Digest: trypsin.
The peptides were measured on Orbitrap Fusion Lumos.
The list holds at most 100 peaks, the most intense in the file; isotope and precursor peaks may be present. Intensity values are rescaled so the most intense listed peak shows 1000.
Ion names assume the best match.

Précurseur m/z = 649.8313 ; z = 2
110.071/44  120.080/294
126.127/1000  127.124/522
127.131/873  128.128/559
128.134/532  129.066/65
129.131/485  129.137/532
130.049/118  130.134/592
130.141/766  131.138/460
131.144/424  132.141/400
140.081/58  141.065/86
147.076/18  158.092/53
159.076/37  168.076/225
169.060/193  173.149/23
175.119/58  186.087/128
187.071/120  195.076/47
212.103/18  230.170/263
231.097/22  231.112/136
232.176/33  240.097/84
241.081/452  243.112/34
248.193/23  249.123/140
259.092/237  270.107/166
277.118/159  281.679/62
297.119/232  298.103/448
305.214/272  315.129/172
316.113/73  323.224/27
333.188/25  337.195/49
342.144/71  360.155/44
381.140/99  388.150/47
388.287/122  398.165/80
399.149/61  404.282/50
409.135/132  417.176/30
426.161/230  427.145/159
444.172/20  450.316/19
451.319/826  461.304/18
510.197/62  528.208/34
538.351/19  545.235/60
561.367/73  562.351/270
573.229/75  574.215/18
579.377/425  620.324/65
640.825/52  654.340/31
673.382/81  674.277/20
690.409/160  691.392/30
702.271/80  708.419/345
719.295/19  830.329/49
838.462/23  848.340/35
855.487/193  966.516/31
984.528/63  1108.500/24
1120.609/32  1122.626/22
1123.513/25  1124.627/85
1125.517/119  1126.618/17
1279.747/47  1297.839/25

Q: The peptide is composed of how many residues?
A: Its length is 8 residues.

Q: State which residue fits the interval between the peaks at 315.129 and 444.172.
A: The peaks are 129.043 apart, matching glutamate (E) with residue mass 129.043.

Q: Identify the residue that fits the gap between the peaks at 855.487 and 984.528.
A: Peak-to-peak difference 129.041; matches glutamate (E), residue mass 129.043.

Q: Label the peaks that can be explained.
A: 451.32 y1, 579.38 y2, 708.42 y3, 855.49 y4, 984.53 y5, 186.09 b2, 315.13 b3, 444.17 b4, 848.34 b7, 561.37 y2-18, 562.35 y2-17, 690.41 y3-18, 691.39 y3-17, 838.46 y4-17, 966.52 y5-18, 168.08 b2-18, 169.06 b2-17, 297.12 b3-18, 298.10 b3-17, 426.16 b4-18, 427.15 b4-17, 573.23 b5-18, 574.22 b5-17, 702.27 b6-18, 830.33 b7-18, 158.09 a2, 640.83 parent-18^2, 159.08 GE-28 internal, 187.07 GE internal, 231.10 EE-28 internal, 241.08 EE-18 internal, 249.12 EF-28 internal, 259.09 EE internal, 277.12 EF internal, 316.11 GEE internal, 120.08 imm(F), 305.21 intact tag, 126.13 reporter ion, 127.12 reporter ion, 127.13 reporter ion, 128.13 reporter ion, 128.13 reporter ion, 129.13 reporter ion, 129.14 reporter ion, 130.13 reporter ion, 130.14 reporter ion, 131.14 reporter ion, 131.14 reporter ion, 132.14 reporter ion

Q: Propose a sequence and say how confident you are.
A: QGEEFEQK(tmtpro) (confidence 99%)

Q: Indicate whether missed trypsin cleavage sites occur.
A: The peptide contains none.

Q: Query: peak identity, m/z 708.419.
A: That peak, m/z 708.419, is y3: the last 3 residues (EQK), charge 1+.

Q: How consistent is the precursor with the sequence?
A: The calculated m/z equals 649.8310; accordingly, the error equals +0.4 ppm.

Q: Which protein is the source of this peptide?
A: Adenylate kinase isoenzyme 1 (Ak1, Q9R0Y5), residues 101 to 108.